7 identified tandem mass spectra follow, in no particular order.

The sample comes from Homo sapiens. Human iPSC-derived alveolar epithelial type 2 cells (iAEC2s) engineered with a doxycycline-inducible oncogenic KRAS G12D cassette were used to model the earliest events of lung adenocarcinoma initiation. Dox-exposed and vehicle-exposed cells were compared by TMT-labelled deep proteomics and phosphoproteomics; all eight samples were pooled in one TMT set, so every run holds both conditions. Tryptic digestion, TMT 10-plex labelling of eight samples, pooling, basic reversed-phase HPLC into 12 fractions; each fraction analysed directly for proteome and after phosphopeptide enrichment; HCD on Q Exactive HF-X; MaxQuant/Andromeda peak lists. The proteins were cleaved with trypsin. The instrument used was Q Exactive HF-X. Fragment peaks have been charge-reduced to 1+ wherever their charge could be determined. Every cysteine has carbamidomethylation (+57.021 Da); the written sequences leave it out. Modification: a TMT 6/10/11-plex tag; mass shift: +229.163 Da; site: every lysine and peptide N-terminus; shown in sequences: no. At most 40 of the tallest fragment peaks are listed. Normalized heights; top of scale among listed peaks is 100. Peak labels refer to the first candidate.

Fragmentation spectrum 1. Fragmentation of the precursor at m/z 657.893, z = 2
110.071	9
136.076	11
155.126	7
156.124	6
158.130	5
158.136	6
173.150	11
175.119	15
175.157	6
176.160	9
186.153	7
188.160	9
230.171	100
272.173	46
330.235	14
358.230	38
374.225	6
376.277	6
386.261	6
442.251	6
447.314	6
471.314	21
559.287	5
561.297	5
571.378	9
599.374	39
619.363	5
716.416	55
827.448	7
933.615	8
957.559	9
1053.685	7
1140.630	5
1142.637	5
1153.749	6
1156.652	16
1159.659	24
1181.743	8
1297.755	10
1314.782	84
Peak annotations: whole tag 230.171 | a1+ 330.235 | b1+ 358.230 | b2+ 471.314 | a3+ 571.378 | b3+ 599.374 | y3+ 619.363 | y4+ 716.416 | y5-NH3+ 827.448 | y6+ 957.559 | b5+ 1053.685 | a6+ 1153.749 | b6+ 1181.743 | precursor+ 1314.782
Putative peptide: QLQPKQD
Confidence: firm
Modifications: only the fixed ones
Explained intensity: 61%
Bonds covered: 6 of 6
Stretches of unproven order: none

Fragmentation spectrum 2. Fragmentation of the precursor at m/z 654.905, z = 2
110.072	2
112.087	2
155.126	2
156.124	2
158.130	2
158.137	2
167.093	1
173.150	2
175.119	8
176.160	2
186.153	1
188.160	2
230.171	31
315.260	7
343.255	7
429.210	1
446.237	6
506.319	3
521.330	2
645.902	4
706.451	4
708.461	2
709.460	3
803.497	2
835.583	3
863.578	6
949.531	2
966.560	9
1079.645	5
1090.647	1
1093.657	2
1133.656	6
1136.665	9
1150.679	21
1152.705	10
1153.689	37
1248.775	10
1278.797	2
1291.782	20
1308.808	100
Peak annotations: immonium R-NH3 112.087 | y1+ 175.119 | whole tag 230.171 | a1+ 315.260 | b1+ 343.255 | y4-NH3+ 429.210 | y4+ 446.237 | b2+ 506.319 | precursor-H2O++ 645.902 | y5+ 803.497 | a3+ 835.583 | b3+ 863.578 | y6-NH3+ 949.531 | y6+ 966.560 | precursor+ 1308.808
Putative peptide: IYKPSSR
Confidence: firm
Modifications: only the fixed ones
Explained intensity: 56%
Bonds covered: 4 of 6
Stretches of unproven order: P4-S6

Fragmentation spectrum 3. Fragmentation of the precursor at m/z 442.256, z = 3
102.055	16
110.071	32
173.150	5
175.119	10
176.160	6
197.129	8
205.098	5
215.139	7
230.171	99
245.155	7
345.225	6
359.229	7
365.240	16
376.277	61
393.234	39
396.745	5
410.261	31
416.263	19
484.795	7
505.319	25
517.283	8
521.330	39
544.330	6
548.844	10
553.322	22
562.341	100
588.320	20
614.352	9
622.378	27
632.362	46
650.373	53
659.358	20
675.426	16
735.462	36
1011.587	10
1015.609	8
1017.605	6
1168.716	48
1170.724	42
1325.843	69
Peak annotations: immonium E 102.055 | immonium H 110.071 | y1+ 175.119 | whole tag 230.171 | y3+ 345.225 | y4+ 416.263 | b3+ 517.283 | y5+ 553.322 | b4+ 588.320 | b5+ 659.358
Putative peptide: AESAALHAGLR
Confidence: good
Modifications: only the fixed ones
Explained intensity: 25%
Bonds covered: 7 of 10
Stretches of unproven order: A1-S3, G9-L10

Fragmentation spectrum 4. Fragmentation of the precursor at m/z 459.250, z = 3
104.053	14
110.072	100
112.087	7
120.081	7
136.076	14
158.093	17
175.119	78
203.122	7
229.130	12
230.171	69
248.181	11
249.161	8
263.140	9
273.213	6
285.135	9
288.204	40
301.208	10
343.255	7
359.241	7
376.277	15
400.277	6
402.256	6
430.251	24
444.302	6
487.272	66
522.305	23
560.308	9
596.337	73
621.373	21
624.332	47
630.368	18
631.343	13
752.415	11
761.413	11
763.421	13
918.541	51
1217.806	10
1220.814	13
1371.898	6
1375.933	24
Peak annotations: immonium M 104.053 | immonium H 110.072 | immonium R-NH3 112.087 | immonium Y 136.076 | y1-NH3+ 158.093 | y1+ 175.119 | y2-NH3+ 229.130 | whole tag 230.171 | VY internal 263.140 | a1+ 273.213 | b1+ 301.208 | y3+ 359.241 | a2+ 402.256 | b2+ 430.251 | b3+ 487.272 | y4+ 522.305 | a4+ 596.337 | y5+ 621.373 | b4+ 624.332 | y6+ 752.415
Putative peptide: AEGHMVYLAR
Confidence: firm
Modifications: only the fixed ones
Explained intensity: 68%
Bonds covered: 8 of 9
Stretches of unproven order: L8-A9

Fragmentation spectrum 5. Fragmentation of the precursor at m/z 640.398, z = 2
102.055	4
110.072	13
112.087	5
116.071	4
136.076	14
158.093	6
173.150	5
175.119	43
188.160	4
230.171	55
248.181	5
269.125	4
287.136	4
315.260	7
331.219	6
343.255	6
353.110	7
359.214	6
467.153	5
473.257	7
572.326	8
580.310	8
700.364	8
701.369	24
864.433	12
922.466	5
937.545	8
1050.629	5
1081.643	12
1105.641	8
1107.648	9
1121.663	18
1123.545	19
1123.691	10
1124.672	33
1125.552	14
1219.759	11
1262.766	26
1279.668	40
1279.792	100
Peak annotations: immonium R-NH3 112.087 | y1-NH3+ 158.093 | y1+ 175.119 | whole tag 230.171 | a1+ 315.260 | b1+ 343.255 | y7+ 937.545 | precursor+ 1279.792
Putative peptide: LGGFGSKR
Confidence: good
Modifications: only the fixed ones
Explained intensity: 39%
Bonds covered: 2 of 7
Stretches of unproven order: G2-K7

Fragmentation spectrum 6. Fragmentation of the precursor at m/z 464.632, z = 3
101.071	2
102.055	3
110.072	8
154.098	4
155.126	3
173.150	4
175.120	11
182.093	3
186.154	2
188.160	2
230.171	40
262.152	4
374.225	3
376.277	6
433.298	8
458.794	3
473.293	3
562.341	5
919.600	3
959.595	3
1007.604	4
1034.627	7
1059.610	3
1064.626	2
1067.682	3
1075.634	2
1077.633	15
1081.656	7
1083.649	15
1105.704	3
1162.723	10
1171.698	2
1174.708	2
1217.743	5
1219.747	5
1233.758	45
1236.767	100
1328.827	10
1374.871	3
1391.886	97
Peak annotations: immonium E 102.055 | whole tag 230.171 | b2+ 374.225 | y1+ 376.277 | y2+ 433.298 | b3+ 473.293 | y3+ 562.341 | y4+ 919.600 | b5+ 959.595 | y6+ 1105.704 | precursor+ 1391.886
Putative peptide: GSVKEGK
Confidence: good
Modifications: only the fixed ones
Explained intensity: 38%
Bonds covered: 6 of 6
Stretches of unproven order: none

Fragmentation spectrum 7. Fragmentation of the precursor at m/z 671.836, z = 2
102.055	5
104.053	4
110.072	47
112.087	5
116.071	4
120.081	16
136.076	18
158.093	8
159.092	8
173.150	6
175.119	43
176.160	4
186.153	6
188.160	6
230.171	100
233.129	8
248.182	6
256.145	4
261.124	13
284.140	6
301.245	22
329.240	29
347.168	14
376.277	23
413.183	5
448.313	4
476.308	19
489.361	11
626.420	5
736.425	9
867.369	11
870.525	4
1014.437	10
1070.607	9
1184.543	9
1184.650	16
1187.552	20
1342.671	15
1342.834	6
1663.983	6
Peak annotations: immonium E 102.055 | immonium M 104.053 | immonium R-NH3 112.087 | immonium F 120.081 | immonium Y 136.076 | y1-NH3+ 158.093 | y1+ 175.119 | whole tag 230.171 | a1+ 301.245 | b1+ 329.240 | y3+ 347.168 | a2+ 448.313 | b2+ 476.308 | b4+ 736.425 | y7+ 867.369 | y8+ 1014.437 | precursor+ 1342.671
Putative peptide: VFPYMEGDR
Confidence: firm
Modifications: only the fixed ones
Explained intensity: 59%
Bonds covered: 5 of 8
Stretches of unproven order: P3-Y4, M5-E6, G7-D8